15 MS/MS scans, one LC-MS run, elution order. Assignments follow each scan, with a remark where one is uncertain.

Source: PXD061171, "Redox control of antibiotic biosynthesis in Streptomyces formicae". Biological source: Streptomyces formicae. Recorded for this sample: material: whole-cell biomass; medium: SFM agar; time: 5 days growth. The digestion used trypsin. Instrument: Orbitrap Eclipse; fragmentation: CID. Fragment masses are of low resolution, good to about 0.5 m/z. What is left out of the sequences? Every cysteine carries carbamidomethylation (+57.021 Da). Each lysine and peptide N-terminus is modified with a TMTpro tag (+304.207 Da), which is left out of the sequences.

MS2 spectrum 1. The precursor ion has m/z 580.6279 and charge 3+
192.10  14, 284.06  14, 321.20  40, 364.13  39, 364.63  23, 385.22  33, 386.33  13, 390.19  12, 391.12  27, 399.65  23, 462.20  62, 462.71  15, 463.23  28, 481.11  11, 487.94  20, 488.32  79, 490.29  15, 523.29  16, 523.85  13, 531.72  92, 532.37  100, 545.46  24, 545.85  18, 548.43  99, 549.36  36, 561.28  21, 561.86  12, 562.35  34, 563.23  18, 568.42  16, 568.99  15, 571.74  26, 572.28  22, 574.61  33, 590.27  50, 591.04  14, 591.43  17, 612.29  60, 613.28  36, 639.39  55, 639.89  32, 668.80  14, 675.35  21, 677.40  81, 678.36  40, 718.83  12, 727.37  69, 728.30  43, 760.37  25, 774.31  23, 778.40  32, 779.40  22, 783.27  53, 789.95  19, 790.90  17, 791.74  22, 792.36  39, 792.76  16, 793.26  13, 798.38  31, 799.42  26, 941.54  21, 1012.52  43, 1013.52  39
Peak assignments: 391.12 (y3), 462.20 (y4), 590.27 (y5), 727.37 (y6), 364.13 (y6++), 798.38 (y7), 399.65 (y7++), 481.11 (y8++), 321.20 (y8+++), 531.72 (y9++), 562.35 (b3), 677.40 (b4), 778.40 (b5), 941.54 (b6), 1012.52 (b7), 639.39 (b9++), 718.83 (b11++), 783.27 (b12++), 572.28 (y5-H2O), 760.37 (b5-H2O), 574.61 (p-H2O+++), 678.36 (b4 13C)
Best hit: VTGDTYAHQASER isolated at M+1, probability 99%
Elemental formula: C67[13C]7H116N20[15N]2O26

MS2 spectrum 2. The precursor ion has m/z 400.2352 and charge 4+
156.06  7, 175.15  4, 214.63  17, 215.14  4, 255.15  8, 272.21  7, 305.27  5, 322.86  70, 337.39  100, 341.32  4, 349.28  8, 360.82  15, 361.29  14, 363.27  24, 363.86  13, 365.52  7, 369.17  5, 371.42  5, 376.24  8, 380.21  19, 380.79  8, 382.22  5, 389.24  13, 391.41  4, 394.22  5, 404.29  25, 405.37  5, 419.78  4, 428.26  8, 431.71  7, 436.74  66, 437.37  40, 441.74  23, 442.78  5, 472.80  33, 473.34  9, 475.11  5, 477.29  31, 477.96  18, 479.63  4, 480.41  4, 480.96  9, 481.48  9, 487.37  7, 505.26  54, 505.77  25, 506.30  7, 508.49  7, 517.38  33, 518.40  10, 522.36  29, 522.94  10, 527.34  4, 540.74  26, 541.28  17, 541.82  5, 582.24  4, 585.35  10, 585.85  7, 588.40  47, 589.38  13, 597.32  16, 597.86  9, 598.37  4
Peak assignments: 175.15 (y1), 428.26 (y3), 322.86 (y5++), 380.21 (y6++), 436.74 (y7++), 505.26 (y8++), 337.39 (y8+++), 540.74 (y9++), 597.32 (y10++), 404.29 (b1), 517.38 (b2), 588.40 (b3), 363.27 (b4++), 419.78 (b5++), 477.29 (b6++), 585.35 (b8++), 376.24 (a1), 405.37 (b1 13C), 518.40 (b2 13C), 589.38 (b3 13C)
Best hit: VLAHIDTDRPR isolated at M+1, probability 99%
Elemental formula: C63[13C]7H118N20[15N]2O20

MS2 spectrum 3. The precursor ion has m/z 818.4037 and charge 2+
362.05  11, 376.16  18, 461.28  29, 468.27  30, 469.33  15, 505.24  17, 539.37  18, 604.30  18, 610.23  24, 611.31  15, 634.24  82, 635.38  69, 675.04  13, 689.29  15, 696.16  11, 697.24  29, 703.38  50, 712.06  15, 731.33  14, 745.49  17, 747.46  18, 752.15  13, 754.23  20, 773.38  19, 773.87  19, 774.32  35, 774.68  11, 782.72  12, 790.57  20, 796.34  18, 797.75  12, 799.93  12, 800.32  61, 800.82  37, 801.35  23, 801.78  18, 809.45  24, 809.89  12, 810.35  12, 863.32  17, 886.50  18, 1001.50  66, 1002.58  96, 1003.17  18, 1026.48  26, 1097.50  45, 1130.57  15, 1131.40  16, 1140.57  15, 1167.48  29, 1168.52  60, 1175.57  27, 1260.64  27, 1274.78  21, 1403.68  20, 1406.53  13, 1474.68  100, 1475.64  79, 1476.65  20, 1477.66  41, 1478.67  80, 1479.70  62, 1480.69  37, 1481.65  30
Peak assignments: 376.16 (y3), 505.24 (y4), 634.24 (y5), 1167.48 (y10), 468.27 (b1), 539.37 (b2), 610.23 (b3), 773.38 (b4), 886.50 (b5), 1001.50 (b6), 1130.57 (b7), 731.33 (y6-H2O), 745.49 (a4)
Best hit: YAAYLDEENSR isolated at M+1, probability 90%
Elemental formula: C65[13C]7H108N16[15N]2O25

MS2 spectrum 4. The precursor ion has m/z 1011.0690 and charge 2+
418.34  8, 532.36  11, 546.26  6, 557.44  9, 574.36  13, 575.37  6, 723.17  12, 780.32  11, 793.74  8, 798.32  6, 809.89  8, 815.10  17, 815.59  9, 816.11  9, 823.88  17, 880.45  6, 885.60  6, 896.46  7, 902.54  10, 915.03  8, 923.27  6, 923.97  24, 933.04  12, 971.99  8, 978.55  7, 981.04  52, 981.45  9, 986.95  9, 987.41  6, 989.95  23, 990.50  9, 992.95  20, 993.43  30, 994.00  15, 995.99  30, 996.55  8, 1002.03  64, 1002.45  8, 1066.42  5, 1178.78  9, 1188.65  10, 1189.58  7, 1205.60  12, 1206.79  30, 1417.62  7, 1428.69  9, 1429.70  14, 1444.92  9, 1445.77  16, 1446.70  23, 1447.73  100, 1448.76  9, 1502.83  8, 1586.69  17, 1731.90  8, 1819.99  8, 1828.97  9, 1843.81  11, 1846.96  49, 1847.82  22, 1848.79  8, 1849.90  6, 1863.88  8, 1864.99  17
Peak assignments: 815.59 (y9), 902.54 (y10), 1178.78 (y12), 1446.70 (y16), 418.34 (b1), 574.36 (b2), 1205.60 (b9), 1444.92 (b12), 798.32 (y9-NH3), 1428.69 (y16-H2O), 1429.70 (y16-NH3), 557.44 (b2-NH3), 1188.65 (b9-NH3), 1828.97 (b17-NH3), 546.26 (a2), 575.37 (b2 13C), 1189.58 (b9-NH3 13C)
Best hit: IRPGGGLYSPAAGGSLSR isolated at M+1, probability 99%
Elemental formula: C82[13C]7H147N25[15N]2O26

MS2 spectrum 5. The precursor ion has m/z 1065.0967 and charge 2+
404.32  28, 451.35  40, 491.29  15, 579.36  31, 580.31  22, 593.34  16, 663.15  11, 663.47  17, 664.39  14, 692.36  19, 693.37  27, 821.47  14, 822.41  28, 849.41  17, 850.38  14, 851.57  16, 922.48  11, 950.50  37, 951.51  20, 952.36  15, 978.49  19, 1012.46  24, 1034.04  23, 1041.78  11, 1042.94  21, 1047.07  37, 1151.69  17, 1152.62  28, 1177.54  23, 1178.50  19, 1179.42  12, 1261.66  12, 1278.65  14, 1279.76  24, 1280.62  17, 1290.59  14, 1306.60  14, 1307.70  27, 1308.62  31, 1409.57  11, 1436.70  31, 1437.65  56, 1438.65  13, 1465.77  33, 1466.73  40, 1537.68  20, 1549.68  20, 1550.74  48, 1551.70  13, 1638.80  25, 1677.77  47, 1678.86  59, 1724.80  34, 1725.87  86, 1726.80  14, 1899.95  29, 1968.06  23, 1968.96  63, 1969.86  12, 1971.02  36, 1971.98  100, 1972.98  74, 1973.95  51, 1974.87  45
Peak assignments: 451.35 (y1), 579.36 (y2), 692.36 (y3), 821.47 (y4), 950.50 (y5), 1279.76 (y8), 1465.77 (y10), 1724.80 (y13), 404.32 (b1), 491.29 (b2), 663.47 (b4), 849.41 (b6), 978.49 (b7), 1307.70 (b10), 1436.70 (b11), 1549.68 (b12), 1677.77 (b13), 1261.66 (y8-H2O), 1290.59 (b10-NH3), 951.51 (y5 13C), 1280.62 (y8 13C), 1678.86 (b13 13C)
Best hit: VSTAGEQ[+0.9840]SLEELQK isolated at M+1, probability 90%
Elemental formula: C79[13C]14H156N18[15N]4O33

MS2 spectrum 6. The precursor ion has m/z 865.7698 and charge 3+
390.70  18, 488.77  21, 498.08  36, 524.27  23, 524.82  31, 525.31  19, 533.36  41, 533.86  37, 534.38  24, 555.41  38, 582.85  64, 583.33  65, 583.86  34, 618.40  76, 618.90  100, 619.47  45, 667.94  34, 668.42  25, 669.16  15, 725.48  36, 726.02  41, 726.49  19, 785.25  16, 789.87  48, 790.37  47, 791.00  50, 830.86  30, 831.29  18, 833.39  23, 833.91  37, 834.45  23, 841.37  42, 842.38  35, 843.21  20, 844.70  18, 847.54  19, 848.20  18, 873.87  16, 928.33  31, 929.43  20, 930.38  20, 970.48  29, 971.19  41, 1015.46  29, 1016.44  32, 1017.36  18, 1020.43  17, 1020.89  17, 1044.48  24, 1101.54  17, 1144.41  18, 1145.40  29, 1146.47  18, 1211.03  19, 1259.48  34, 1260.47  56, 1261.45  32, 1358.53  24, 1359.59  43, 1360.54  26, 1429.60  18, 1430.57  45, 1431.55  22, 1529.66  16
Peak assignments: 841.37 (y7), 928.33 (y8), 1015.46 (y9), 1144.41 (y10), 1259.48 (y11), 1358.53 (y12), 1429.60 (y13), 1020.43 (y19++), 555.41 (b2), 390.70 (b4++), 498.08 (b6++), 533.36 (b7++), 582.85 (b8++), 618.40 (b9++), 667.94 (b10++), 725.48 (b11++), 789.87 (b12++), 833.91 (b13++), 970.48 (b16++), 1101.54 (b18++), 929.43 (y8 13C)
Best hit: LHPQLTAVAVDESSGEFDSMR isolated at M+2, probability 99%
Elemental formula: C105[13C]7H178N28[15N]2O38S

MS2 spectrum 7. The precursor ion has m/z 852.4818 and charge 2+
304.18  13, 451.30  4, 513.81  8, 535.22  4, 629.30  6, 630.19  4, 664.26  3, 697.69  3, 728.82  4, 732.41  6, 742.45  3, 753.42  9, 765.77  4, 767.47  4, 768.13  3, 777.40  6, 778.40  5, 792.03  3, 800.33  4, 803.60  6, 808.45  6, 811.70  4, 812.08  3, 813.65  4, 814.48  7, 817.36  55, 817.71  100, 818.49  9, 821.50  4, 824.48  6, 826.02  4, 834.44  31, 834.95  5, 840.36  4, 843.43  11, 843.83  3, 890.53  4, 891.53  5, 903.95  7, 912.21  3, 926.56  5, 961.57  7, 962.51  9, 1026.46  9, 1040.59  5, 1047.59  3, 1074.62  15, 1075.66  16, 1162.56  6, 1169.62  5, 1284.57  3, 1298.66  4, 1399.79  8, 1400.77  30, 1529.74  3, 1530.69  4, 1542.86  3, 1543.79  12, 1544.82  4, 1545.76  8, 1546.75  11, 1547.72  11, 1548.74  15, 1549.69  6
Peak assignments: 304.18 (y2), 629.30 (y5), 742.45 (y6), 926.56 (y8), 535.22 (b2), 664.26 (b3), 777.40 (b4), 890.53 (b5), 961.57 (b6), 1074.62 (b7), 1399.79 (b10)
Best hit: TEELLALPLDER isolated at M+1, probability 90%
Elemental formula: C69[13C]7H128N16[15N]2O25

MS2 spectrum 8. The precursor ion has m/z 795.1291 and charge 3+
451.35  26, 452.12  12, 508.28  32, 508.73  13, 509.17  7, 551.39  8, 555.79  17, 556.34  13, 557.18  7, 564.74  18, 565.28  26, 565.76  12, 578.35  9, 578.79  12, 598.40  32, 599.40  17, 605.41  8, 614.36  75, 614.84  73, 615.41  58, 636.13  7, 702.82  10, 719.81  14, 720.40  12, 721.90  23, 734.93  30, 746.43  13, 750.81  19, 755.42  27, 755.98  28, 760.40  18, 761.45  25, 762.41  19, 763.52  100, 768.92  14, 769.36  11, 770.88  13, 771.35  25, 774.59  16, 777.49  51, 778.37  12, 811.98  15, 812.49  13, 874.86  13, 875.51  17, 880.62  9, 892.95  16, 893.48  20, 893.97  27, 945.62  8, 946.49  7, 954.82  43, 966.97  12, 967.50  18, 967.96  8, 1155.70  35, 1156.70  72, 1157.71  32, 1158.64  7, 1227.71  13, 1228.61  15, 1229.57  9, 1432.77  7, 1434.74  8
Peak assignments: 451.35 (y1), 598.40 (y2), 761.45 (y3), 945.62 (y5), 1155.70 (y7), 734.93 (y10++), 875.51 (y13++), 720.40 (b4), 777.49 (b5), 508.28 (b7++), 565.28 (b8++), 1227.71 (b9), 614.36 (b9++), 755.42 (b12++), 893.48 (b14++), 760.40 (b5-NH3), 555.79 (b8-H2O++), 605.41 (a3 or b9-H2O++), 599.40 (y2 13C), 778.37 (b5 13C)
Best hit: AQESGHTIVPLALYFK isolated at M+1, probability 98%
Elemental formula: C99[13C]14H178N22[15N]4O29

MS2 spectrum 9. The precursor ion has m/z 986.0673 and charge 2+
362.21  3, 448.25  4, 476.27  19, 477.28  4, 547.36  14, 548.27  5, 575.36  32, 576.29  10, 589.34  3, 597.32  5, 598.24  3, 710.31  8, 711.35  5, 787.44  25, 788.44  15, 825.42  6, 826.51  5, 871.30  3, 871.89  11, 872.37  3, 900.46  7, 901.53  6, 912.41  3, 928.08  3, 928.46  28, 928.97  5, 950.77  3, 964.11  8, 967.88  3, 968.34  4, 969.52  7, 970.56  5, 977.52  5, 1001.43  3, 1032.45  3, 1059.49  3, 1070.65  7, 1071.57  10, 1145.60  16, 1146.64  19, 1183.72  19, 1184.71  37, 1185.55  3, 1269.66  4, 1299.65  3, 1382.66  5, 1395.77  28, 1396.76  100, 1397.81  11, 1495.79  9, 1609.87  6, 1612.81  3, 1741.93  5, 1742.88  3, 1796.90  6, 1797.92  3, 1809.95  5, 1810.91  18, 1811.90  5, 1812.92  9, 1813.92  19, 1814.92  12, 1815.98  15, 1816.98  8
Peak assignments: 589.34 (y5), 912.41 (y8), 969.52 (y9), 1070.65 (y10), 1183.72 (y11), 1395.77 (y13), 1609.87 (y15), 362.21 (b1), 1059.49 (b8), 1269.66 (b10), 1382.66 (b11), 1612.81 (b13), 1796.90 (b15), 476.27 (y9-H2O++), 970.56 (y9 13C), 1797.92 (b15 13C)
Best hit: GN[+0.9840]VPDITGPLITELAR, probability 65%; GNVPDITGPLITELAR isolated at M+1, probability 25%

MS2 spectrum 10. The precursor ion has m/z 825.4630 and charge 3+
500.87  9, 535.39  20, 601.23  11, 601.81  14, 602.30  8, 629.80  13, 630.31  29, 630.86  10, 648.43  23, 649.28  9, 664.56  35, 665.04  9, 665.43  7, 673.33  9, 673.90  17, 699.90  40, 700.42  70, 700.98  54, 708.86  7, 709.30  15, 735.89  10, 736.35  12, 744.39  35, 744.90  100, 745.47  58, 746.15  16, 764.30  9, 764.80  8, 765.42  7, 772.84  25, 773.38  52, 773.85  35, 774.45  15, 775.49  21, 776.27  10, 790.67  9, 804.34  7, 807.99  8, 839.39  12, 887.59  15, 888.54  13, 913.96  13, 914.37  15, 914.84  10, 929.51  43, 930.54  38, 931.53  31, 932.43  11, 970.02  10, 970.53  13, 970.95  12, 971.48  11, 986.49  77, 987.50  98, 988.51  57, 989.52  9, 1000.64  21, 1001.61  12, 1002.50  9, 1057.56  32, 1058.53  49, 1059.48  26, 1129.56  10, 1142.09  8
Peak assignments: 535.39 (y4), 648.43 (y5), 929.51 (y8), 986.49 (y9), 1057.56 (y10), 887.59 (b6), 1000.64 (b7), 629.80 (b11++), 673.33 (b12++), 708.86 (b13++), 744.90 (b14++), 773.38 (b15++), 970.53 (b19++), 664.56 (b12-H2O++), 699.90 (b13-H2O++), 649.28 (y5 13C), 1001.61 (b7 13C)
Best hit: AADLVILSGGGSAAGPALLCSLR isolated at M+1, probability 90%
Elemental formula: C101[13C]7H186N28[15N]2O33S

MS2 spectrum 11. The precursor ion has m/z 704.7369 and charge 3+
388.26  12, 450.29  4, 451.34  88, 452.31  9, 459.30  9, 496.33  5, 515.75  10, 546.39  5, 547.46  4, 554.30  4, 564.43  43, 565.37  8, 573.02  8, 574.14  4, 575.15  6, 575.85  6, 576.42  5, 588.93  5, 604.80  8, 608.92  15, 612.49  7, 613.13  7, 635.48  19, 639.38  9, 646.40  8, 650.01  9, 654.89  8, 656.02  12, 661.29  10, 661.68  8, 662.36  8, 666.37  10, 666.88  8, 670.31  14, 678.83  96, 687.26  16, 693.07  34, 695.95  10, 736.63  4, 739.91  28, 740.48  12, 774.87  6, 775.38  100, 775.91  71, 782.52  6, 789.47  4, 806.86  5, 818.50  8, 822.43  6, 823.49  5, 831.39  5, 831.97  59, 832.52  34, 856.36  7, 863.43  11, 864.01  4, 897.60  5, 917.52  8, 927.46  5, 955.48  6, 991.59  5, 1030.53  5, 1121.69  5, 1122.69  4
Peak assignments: nothing assigned
Best hit: not identified

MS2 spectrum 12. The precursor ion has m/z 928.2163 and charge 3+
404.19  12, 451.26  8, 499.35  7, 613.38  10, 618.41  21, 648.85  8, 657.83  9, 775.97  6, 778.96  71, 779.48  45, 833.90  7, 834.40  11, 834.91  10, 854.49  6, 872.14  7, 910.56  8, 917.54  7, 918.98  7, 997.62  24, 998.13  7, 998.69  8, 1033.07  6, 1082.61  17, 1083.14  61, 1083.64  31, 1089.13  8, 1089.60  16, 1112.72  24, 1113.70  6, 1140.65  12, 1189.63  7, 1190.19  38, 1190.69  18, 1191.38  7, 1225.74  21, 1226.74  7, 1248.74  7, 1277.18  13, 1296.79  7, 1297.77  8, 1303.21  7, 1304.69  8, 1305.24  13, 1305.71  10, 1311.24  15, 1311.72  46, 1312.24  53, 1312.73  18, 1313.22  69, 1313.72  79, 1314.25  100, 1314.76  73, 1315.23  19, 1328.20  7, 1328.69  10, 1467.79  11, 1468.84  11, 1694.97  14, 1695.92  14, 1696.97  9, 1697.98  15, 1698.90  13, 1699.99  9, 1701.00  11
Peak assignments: 1467.79 (y14), 997.62 (y18++), 1082.61 (y20++), 1189.63 (y22++), 404.19 (b1), 618.41 (b3), 917.54 (b6), 657.83 (b9++), 834.40 (b13++), 918.98 (b15++), 1033.07 (b17++), 1089.60 (b18++), 1304.69 (b22++), 1296.79 (b9-H2O), 1297.77 (b9-NH3), 1140.65 (b8-H2O or y21++), 1468.84 (y14 13C)
Best hit: VVDAVEQLRPVGVGINLLPYAVR isolated at M+1, probability 95%
Elemental formula: C121[13C]7H214N32[15N]2O34

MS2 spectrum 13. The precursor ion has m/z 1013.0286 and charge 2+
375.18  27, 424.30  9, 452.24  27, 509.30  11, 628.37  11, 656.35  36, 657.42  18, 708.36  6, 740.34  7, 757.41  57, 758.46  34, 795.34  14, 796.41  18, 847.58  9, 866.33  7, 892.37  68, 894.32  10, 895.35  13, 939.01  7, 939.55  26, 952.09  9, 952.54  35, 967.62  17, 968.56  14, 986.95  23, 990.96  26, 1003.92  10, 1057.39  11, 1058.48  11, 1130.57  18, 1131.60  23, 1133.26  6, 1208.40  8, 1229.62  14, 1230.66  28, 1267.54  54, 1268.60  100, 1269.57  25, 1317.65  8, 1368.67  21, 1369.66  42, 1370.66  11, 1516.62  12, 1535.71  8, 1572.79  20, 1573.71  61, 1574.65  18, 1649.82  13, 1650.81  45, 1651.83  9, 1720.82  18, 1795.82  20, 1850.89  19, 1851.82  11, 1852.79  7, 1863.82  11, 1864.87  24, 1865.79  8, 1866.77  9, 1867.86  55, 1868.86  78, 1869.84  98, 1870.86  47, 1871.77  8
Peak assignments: 375.18 (y3), 708.36 (y6), 795.34 (y7), 894.32 (y8), 1057.39 (y9), 1267.54 (y11), 1368.67 (y12), 1572.79 (y14), 452.24 (b1), 509.30 (b2), 656.35 (b3), 757.41 (b4), 967.62 (b6), 1130.57 (b7), 1229.62 (b8), 1649.82 (b12), 1720.82 (b13), 740.34 (b4-NH3), 424.30 (a1), 628.37 (a3), 939.55 (a6), 657.42 (b3 13C), 758.46 (b4 13C)
Best hit: FGFTPLYVSFADAER isolated at M+1, probability 99%
Elemental formula: C90[13C]7H139N19[15N]2O26

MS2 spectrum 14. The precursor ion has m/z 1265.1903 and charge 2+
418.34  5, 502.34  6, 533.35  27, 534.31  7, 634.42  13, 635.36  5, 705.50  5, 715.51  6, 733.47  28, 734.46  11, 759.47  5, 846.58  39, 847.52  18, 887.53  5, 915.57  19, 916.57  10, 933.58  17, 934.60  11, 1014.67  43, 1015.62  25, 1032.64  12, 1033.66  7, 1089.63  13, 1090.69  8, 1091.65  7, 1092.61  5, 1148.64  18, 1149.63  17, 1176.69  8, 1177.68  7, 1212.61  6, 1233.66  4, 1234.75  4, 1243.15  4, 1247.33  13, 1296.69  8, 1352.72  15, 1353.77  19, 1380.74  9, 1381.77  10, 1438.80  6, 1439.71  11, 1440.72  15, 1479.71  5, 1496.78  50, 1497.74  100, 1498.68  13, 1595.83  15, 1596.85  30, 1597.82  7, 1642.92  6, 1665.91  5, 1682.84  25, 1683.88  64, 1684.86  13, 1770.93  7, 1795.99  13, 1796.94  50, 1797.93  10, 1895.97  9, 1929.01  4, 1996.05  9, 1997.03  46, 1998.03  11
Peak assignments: 502.34 (y4), 759.47 (y7), 887.53 (y8), 1091.65 (y10), 1148.64 (y11), 1352.72 (y13), 1439.71 (y14), 1496.78 (y15), 1595.83 (y16), 1682.84 (y17), 1795.99 (y18), 1996.05 (y20), 418.34 (b1), 533.35 (b2), 634.42 (b3), 733.47 (b4), 846.58 (b5), 933.58 (b6), 1032.64 (b7), 1089.63 (b8), 1176.69 (b9), 1233.66 (b10), 1380.74 (b11), 1479.71 (y15-NH3), 1665.91 (y17-NH3), 715.51 (b4-H2O), 915.57 (b6-H2O), 1014.67 (b7-H2O), 705.50 (a4), 534.31 (b2 13C), 635.36 (b3 13C), 734.46 (b4 13C), 847.52 (b5 13C), 916.57 (b6-H2O 13C), 934.60 (b6 13C), 1015.62 (b7-H2O 13C), 1033.66 (b7 13C), 1090.69 (b8 13C), 1092.61 (y10 13C), 1177.68 (b9 13C)
Best hit: LDTVLSVGSGFGGFQSAVVLDR isolated at M+1, probability 95%; LDTVLSVGSGFGGFQ[+0.9840]SAVVLDR, probability 5%
Elemental formula: C107[13C]7H183N27[15N]2O35

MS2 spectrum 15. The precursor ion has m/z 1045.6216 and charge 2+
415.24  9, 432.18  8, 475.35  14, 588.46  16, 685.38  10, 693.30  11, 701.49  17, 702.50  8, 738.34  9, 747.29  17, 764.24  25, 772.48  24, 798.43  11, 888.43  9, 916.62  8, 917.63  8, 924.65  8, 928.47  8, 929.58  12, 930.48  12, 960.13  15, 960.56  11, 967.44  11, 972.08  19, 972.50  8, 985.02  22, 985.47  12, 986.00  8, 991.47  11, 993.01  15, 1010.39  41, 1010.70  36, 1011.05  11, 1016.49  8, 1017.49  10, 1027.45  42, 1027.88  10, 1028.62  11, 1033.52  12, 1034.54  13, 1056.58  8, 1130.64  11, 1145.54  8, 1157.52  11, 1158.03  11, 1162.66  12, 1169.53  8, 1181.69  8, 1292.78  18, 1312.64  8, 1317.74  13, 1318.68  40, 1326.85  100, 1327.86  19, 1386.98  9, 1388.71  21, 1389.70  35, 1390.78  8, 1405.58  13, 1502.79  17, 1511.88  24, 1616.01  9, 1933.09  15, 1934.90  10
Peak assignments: 1033.52 (y9), 1317.74 (y12), 1388.71 (y13), 475.35 (b2), 588.46 (b3), 701.49 (b4), 772.48 (b5), 928.47 (b7), 1056.58 (b8), 1616.01 (b13), 1016.49 (y9-NH3), 702.50 (b4 13C)
Best hit: GLLLAGVQPVFSEVSLR isolated at M+1, probability 85%; something else, probability 15%
Elemental formula: C90[13C]7H162N22[15N]2O26